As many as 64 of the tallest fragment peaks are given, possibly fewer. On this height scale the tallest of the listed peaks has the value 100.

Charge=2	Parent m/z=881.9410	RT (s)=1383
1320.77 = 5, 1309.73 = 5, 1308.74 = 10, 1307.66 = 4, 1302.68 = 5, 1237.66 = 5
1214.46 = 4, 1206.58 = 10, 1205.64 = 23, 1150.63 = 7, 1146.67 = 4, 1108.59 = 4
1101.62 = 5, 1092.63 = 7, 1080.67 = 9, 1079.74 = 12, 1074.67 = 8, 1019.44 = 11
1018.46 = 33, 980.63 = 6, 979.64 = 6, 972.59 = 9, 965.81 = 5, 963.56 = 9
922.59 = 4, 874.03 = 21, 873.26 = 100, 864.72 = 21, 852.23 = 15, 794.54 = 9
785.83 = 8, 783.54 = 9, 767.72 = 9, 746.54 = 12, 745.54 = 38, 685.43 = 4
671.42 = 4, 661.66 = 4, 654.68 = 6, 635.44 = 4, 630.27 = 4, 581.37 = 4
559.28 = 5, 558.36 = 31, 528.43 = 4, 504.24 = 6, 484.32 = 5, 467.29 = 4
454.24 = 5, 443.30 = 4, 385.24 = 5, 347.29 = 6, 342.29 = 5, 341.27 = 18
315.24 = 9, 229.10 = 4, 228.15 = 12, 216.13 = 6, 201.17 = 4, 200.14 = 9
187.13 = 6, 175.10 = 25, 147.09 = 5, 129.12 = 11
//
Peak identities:
ion	m/z
y1 +R	175.10
y4 +SLE	504.24
y6 +KI	745.54
y8 +CD	963.56
y9 +E	1092.63
y10 +L	1205.64
y11 +D	1320.77
b3 +SAR	315.24
b4 +Q	443.30
b5 +D	558.36
b6 +L	671.42
b9 +ECD	1018.46
b10 +K	1146.67
y9-H2O	1074.67
y11-H2O	1302.68
parent-H2O++	873.26
b5 13C	559.28
y6 13C	746.54
b9 13C	1019.44
y10 13C	1206.58
Peptide: SARQDLECDKISLER
Confidence: 99%
Modifications: none; Error: -0.3 ppm; Matched intensity: 52%; Protein match: Cingulin (Cgn, P59242); Location: 999-1013; Taxon: Mus musculus; Precursor neutral mass: 1761.867 Da

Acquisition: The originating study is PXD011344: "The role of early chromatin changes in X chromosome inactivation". Taxonomy: Mus musculus. The digesting enzyme was trypsin. Acquisition details: instrument Orbitrap Fusion, fragmentation HCD. MS2 resolution: low (0.5 m/z tolerance).